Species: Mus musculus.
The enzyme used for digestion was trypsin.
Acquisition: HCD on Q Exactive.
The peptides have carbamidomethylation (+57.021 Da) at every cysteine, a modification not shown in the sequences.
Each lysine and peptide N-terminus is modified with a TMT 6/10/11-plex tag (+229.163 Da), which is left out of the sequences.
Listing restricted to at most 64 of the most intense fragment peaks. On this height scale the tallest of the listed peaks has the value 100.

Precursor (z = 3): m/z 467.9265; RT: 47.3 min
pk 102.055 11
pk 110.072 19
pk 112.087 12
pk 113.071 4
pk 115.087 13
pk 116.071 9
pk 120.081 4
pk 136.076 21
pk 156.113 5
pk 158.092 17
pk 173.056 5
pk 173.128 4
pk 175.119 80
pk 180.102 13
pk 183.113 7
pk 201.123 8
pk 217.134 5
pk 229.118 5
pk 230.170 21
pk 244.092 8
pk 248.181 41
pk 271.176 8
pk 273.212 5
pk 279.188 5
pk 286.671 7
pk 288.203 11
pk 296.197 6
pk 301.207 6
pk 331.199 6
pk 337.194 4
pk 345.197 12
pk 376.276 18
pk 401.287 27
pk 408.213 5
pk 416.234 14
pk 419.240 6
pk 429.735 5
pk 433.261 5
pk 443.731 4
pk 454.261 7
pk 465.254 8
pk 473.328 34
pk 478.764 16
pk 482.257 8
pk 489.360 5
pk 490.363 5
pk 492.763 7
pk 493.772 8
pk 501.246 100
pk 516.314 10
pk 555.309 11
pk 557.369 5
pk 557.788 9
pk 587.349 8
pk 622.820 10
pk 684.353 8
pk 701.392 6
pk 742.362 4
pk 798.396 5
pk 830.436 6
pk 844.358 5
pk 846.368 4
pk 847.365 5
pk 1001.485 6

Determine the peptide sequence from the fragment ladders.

The precursor ion (m/z 467.9265, charge 3+) has a neutral mass of 1400.758 Da.

y ions read from the C-terminal end; the starting point is water plus a proton (19.018):
y1 175.119: +156.101 = R
y2 288.203: +113.084 = L/I
y3 401.287: +113.084 = L/I
y4 516.314: +115.027 = D
y5 587.349: +71.035 = A
y7 830.436: +243.087 = a gap, perhaps D + Q, or E + N, or G + W
Interval from the last y ion to the full peptide (MH+): 571.33 = a gap, perhaps R + W, after taking off the terminal +229.16

Reading from the N-terminal end, the b series starts at a proton (1.007):
b1 301.207: +300.200 = A with the terminal +229.16
b2 416.234: +115.027 = D
b(n) 1001.485: +585.251 = a gap of unknown composition
Subtracting water and the last b ion from MH+: 382.27 = a gap of unknown composition

The complement of y 830.436 lies 156.10 from b 416.234: R

Together the steps give ADR(243.087 Da)ADLLR, with each open stretch written as its mass. Any L could be I.

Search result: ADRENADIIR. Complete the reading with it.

EN weighs 243.086, for the gap of 243.087.
Its calculated mass is 1400.757 Da, and the precursor gives 1400.758.

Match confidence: 99%
Fragment ions:
- 102.055: Imm-E
- 112.087: Imm-R-NH3
- 158.092: y(1)-NH3
- 175.119: y(1)
- 201.123: int DI-CO
- 229.118: int DI
- 230.170: whole tag
- 244.092: int EN
- 271.176: y(2)-NH3
- 273.212: a(1)
- 286.671: b(3)^2
- 288.203: y(2)
- 301.207: b(1)
- 401.287: y(3)
- 408.213: b(5)^2
- 416.234: b(2)
- 443.731: b(6)^2
- 493.772: y(8)^2
- 501.246: b(7)^2
- 516.314: y(4)
- 555.309: b(3)-NH3
- 557.788: b(8)^2
- 587.349: y(5)
- 684.353: b(4)-NH3
- 798.396: b(5)-NH3
- 830.436: y(7)
- 1001.485: b(7)